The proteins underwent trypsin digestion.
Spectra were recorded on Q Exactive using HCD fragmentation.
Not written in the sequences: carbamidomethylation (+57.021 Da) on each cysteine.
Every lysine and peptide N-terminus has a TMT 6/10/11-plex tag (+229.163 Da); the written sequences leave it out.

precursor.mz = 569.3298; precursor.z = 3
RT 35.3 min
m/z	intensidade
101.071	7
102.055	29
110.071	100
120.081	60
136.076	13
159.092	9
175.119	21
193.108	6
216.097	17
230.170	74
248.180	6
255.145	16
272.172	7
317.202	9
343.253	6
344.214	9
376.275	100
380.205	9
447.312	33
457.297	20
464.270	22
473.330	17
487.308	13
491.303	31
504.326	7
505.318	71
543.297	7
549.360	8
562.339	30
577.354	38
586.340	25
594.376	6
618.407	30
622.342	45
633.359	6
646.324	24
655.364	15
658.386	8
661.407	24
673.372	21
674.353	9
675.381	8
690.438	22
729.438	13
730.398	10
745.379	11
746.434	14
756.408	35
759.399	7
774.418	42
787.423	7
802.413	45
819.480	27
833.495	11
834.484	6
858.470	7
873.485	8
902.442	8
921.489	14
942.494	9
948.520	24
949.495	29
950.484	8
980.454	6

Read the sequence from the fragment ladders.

From precursor m/z 569.3298 and charge 3+, the neutral mass comes to 1704.968 Da.

With water plus a proton (19.018) as the starting point, the y ladder from the C-terminus reads:
y1 376.275: +357.257 = K(+229.16)
y2 505.318: +129.043 = E
y3 618.407: +113.089 = L/I
y5 833.495: +215.088 = maybe N + T, or Q + S; order not shown
Beyond the last y ion, up to the whole peptide (MH+): 872.48 = unidentified residues

b series (read from the N-terminus; start 1.007, a proton):
b1 344.214: +343.207 = N with the terminal +229.16
b2 457.297: +113.083 = L/I
b3 586.340: +129.043 = E
b4 673.372: +87.032 = S
b5 774.418: +101.046 = T
b6 873.485: +99.067 = V

Combined: NLESTV{215.088}LEK. These steps give only the mass of each gap. L stands for leucine or isoleucine, which have the same mass.

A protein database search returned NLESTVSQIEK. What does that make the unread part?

215.088 = SQ (calculated 215.091)
Total: 1704.966 Da calculated, 1704.968 Da from the precursor.

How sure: confident
Peak annotations: 376.28 [y1] | 505.32 [y2] | 618.41 [y3] | 833.50 [y5] | 344.21 [b1] | 457.30 [b2] | 586.34 [b3] | 673.37 [b4] | 774.42 [b5] | 873.49 [b6] | 487.31 [y2-18] | 729.44 [y4-17] | 655.36 [b4-18] | 756.41 [b5-18] | 101.07 [Q immonium] | 102.06 [E immonium] | 230.17 [intact tag]